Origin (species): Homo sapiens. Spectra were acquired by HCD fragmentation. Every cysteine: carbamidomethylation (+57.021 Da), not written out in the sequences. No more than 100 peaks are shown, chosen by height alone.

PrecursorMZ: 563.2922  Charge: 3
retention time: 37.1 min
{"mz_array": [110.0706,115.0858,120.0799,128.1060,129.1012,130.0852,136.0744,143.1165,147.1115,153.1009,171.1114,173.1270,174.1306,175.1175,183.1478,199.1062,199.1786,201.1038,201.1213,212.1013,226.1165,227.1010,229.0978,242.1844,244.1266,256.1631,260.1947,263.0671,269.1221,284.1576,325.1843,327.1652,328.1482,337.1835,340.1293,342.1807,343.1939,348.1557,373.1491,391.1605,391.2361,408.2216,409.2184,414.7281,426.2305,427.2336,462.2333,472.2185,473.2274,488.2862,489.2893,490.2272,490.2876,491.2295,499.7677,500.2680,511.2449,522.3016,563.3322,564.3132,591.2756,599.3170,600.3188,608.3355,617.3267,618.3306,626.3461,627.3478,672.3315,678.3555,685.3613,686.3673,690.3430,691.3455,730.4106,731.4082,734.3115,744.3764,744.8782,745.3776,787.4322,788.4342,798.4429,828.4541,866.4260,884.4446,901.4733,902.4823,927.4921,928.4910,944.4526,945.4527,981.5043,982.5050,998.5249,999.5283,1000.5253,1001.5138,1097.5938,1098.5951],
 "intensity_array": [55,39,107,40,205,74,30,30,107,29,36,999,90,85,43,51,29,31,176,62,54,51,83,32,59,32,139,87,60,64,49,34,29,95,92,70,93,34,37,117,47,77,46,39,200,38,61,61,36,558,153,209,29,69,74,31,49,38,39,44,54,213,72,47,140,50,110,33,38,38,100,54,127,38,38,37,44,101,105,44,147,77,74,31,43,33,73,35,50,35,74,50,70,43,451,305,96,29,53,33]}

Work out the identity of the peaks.
147.1115 [y1]; 260.1947 [y2]; 391.2361 [y3]; 488.2862 [y4]; 617.3267 [y5]; 730.4106 [y6]; 787.4322 [y7]; 901.4733 [y8]; 998.5249 [y9]; 499.7677 [y9²⁺]; 1097.5938 [y10]; 744.3764 [y13²⁺]; 201.1213 [b2]; 348.1557 [b3]; 591.2756 [b5]; 690.3430 [b6]; 129.1012 [y1-H2O]; 130.0852 [y1-NH3]; 242.1844 [y2-H2O]; 599.3170 [y5-H2O]; 884.4446 [y8-NH3]; 981.5043 [y9-NH3]; 284.1576 [b3-CH4SO]; 626.3461 [b6-CH4SO]; 672.3315 [b6-H2O]; 173.1270 [a2]; 143.1165 [int. GI-CO]; 171.1114 [int. GI]; 199.1062 [int. EP-CO]; 201.1038 [int. PM-CO]; 212.1013 [int. PN]; 227.1010 [int. EP]; 229.0978 [int. PM]; 244.1266 [int. DK]; 263.0671 [int. M[Oxidation]D]; 269.1221 [int. PNG]; 342.1807 [int. PML]; 343.1939 [int. DKV]; 391.1605 [int. M[Oxidation]DK]; 490.2272 [int. M[Oxidation]DKV]; 511.2449 [int. PNGIE]; 174.1306 [a2 iso1]; 489.2893 [y4 iso1]; 491.2295 [int. M[Oxidation]DKV iso1]; 500.2680 [y9²⁺ iso1]; 600.3188 [y5-H2O iso1]; 618.3306 [y5 iso1]; 627.3478 [b6-CH4SO iso1]; 691.3455 [b6 iso1]; 731.4082 [y6 iso1]; 744.8782 [y13²⁺ iso1]; 745.3776 [y13²⁺ iso2]; 788.4342 [y7 iso1]; 902.4823 [y8 iso1]; 982.5050 [y9-NH3 iso1]; 999.5283 [y9 iso1]; 1000.5253 [y9 iso2]; 1098.5951 [y10 iso1]

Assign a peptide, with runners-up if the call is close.
SLM[Oxidation]DKVPNGIEPMLK (0.99)

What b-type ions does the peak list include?
b2, b3, b5 and b6.

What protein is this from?
Cullin-5 (CUL5, Q93034), residues 298 to 312.

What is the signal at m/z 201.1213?
The ion observed at m/z 201.1213 is b2. It represents the first 2 residues (SL), charge 1+.

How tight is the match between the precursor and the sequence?
Taking 563.2968 as the calculated m/z, the error equals -8.1 ppm.